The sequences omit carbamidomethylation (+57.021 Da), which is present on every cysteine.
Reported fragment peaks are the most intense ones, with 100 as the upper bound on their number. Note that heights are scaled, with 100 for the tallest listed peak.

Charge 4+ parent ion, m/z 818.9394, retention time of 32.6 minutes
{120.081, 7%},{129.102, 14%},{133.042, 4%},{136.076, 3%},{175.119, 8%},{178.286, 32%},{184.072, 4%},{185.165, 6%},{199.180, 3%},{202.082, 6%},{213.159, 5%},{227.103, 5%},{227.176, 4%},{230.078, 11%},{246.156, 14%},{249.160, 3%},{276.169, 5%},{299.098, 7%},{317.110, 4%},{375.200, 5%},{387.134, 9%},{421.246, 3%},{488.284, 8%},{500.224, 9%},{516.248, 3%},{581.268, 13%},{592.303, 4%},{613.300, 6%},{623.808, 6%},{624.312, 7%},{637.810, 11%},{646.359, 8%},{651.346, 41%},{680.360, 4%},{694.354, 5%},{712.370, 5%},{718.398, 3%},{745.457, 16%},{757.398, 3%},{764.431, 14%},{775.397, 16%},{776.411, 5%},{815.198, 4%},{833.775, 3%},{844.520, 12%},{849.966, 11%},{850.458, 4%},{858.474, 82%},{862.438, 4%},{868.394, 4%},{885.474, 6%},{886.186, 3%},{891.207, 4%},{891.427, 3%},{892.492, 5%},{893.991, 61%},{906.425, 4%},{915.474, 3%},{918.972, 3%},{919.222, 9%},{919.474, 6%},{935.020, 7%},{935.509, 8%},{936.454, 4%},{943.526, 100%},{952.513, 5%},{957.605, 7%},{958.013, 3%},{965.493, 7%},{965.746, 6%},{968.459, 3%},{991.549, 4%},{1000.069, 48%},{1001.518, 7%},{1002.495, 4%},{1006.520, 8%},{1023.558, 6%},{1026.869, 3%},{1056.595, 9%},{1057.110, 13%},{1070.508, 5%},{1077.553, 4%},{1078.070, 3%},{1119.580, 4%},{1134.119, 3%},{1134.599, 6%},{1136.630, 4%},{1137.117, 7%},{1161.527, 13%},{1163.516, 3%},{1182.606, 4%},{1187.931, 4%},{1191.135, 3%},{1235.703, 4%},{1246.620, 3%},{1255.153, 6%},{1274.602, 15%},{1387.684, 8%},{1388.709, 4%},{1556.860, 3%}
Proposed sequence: FKELQEPECIIVAPTRELINQIYLEAR (very high, 98%)
Molecular formula: C147H238N38O44S | Monoisotopic mass: 3271.7275 Da | Error: +0.3 ppm | Share of listed intensity explained: 66% | Cleavages seen: 18 of 26 | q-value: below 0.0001 | Order not fixed by the main ion series: F1-K2, E3-Q5, P7-E8, P14-L18
Ion assignments:
175.119: y1
246.156: y2
375.200: y3
488.284: y4
651.346: y5
764.431: y6
892.492: y7
1006.520: y8
858.474: y14^2+
893.991: y15^2+
943.526: y16^2+
1000.069: y17^2+
1056.595: y18^2+
1136.630: y19^2+
276.169: b2
646.359: b5
775.397: b6
1161.527: b9
581.268: b9^2+
1274.602: b10
637.810: b10^2+
1387.684: b11
694.354: b11^2+
1077.553: b18^2+
1134.119: b19^2+
1191.135: b20^2+
1255.153: b21^2+
849.966: y14-17^2+
885.474: y15-17^2+
935.020: y16-17^2+
991.549: y17-17^2+
757.398: b6-18
1182.606: b20-17^2+
1246.620: a10
185.165: int(IV-28)
199.180: int(II-28)
213.159: int(IV)
227.103: int(EP)
227.176: int(II)
387.134: int(PEC)
516.248: int(ECII)
613.300: int(PECII)
712.370: int(PECIIV)
120.081: imm. F
133.042: imm. C(cam)
136.076: imm. Y

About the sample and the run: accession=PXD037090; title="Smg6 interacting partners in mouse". Taxon: Mus musculus. The sample: material: chromatoid body from testis; genotype: control (Smg6 floxed, Ngn3-Cre negative); extract: DDX4 immunoprecipitation (chromatoid body isolation). The enzyme used for digestion was trypsin. Spectra from LTQ Orbitrap Elite, fragmentation method HCD.